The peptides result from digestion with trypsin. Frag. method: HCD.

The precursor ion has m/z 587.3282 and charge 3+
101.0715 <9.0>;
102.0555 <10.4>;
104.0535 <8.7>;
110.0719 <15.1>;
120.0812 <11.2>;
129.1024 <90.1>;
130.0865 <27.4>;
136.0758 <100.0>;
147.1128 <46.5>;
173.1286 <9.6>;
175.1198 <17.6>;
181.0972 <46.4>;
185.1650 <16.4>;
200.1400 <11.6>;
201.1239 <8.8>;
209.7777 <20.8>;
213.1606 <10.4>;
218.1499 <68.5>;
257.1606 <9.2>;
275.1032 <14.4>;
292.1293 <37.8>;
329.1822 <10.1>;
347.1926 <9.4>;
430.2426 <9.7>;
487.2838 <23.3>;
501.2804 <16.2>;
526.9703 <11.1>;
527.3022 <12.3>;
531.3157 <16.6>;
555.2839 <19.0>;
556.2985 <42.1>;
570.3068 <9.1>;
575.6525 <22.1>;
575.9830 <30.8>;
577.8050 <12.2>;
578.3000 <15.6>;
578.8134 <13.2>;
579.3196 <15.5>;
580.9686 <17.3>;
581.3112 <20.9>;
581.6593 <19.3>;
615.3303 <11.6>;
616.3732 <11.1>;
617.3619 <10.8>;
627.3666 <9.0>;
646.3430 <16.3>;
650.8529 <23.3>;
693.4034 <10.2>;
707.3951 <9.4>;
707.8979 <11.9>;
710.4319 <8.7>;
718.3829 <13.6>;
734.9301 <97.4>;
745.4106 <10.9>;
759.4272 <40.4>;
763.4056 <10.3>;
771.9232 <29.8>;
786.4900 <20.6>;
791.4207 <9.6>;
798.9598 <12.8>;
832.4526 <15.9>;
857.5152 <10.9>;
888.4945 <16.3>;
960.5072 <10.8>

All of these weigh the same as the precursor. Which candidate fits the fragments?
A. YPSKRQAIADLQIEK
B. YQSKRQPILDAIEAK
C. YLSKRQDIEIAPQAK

The answer is B. b and y ions matched in the spectrum: 3 for A, 16 for B and 5 for C.

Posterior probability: 0.99
Matched peaks:
101.07  imm Q
102.06  imm E
129.10  y_1-H2O
130.09  y_1-NH3
136.08  imm Y
147.11  y_1
200.14  y_2-H2O
201.12  y_2-NH3
218.15  y_2
275.10  b_2-NH3
292.13  b_2
329.18  y_3-H2O
347.19  y_3
501.28  b_8^2+
531.32  y_5
581.66  precursor-NH3^3+
615.33  b_10^2+
627.37  y_11^2+
646.34  y_6
650.85  b_11^2+
707.40  b_12^2+
707.90  b_12^2+ isotope
734.93  y_13^2+
759.43  y_7
763.41  b_13-NH3^2+
771.92  b_13^2+
791.42  b_6
798.96  y_14^2+